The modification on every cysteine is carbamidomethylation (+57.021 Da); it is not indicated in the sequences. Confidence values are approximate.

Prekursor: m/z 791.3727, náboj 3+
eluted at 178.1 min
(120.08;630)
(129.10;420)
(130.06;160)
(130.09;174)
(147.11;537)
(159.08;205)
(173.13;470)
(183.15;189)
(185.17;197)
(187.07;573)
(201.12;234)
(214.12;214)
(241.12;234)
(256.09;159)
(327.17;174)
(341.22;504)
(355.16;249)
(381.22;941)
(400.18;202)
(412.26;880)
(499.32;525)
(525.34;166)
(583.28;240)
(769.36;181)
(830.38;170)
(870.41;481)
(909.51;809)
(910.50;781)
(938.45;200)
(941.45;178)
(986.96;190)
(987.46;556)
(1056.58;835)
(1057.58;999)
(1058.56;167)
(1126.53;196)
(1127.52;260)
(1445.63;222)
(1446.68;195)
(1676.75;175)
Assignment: N[+0.9840]AVNPTVVMTSMGQATWSDPHK
Confidence: fairly high
Mods: deamidation on N1
Chemical formula: C101H158N28O34S2
Precursor mass error: +1.1 ppm
Backbone bonds with an ion: 11 of 21
Organism: Homo sapiens
Precursor neutral mass: 2371.096 Da
Order taken from the database: N1-A2, V3-N4, T6-M9, T10-M12, G13-Q14, S18-D19, P20-H21
Ion assignments: 147.11 y1, 381.22 y3, 583.28 y5, 769.36 y6, 870.41 y7, 941.45 y8, 1126.53 y10, 1445.63 y13, 938.45 y17^2+, 986.96 y18^2+, 187.07 b2, 400.18 b4, 129.10 y1-18, 130.09 y1-17, 159.08 a2

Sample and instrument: organism=Homo sapiens. Recorded for this sample: method: Q Exactive, LC-MS/MS. The method of fragmentation was HCD.